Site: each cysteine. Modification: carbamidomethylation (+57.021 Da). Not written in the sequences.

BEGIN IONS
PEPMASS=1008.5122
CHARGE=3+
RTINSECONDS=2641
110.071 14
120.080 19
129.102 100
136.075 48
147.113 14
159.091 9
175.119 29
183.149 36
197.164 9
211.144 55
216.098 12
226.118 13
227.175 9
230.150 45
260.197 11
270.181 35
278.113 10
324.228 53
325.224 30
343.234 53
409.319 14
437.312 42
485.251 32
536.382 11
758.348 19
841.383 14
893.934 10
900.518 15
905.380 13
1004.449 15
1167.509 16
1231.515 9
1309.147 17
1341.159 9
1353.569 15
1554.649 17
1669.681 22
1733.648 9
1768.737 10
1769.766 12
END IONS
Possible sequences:
- TKLPIILVANKVDNSGEYYM(+15.99)SADFYR	good, 90%
Modified residues: oxidation on M20
Calculated monoisotopic mass: 3022.5110 Da
Precursor mass error: +1.2 ppm
Cleavages seen: 7 of 25
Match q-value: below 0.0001
From protein: GTPase Der (der, A0A0S3ULG1)
Residues: 110-135
Order taken from the database: T1-K2, P4-E17, S21-D23, F24-Y25
Assignments:
b3: 343.234
LPI internal: 324.228
Imm-Y: 136.075
b2: 230.150
LPII internal: 437.312
y3: 485.251
b3-H2O: 325.224
y1: 175.119
y14-CH4SO: 1669.681
y6: 758.348
Imm-F: 120.080
y23-CH4SO++: 1309.147
y13-CH4SO: 1554.649
y9-CH4SO: 1167.509
y11-CH4SO: 1353.569
y8-CH4SO: 1004.449
y7-CH4SO: 841.383
y7: 905.380
PIILV internal: 536.382
y15-CH4SO: 1768.737
y23++: 1341.159
y9: 1231.515

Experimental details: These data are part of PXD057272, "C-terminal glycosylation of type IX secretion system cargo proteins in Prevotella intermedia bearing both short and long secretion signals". The biological material was derived from Prevotella intermedia ATCC 25611 = DSM 20706. Recorded for this sample: strain: ATCC 25611; medium: brain-heart infusion and tryptic soy broth with hemin, vitamin K and cysteine; time: 24 h growth. The protein sample was treated with trypsin for digestion. MS/MS acquired on Orbitrap Fusion Lumos.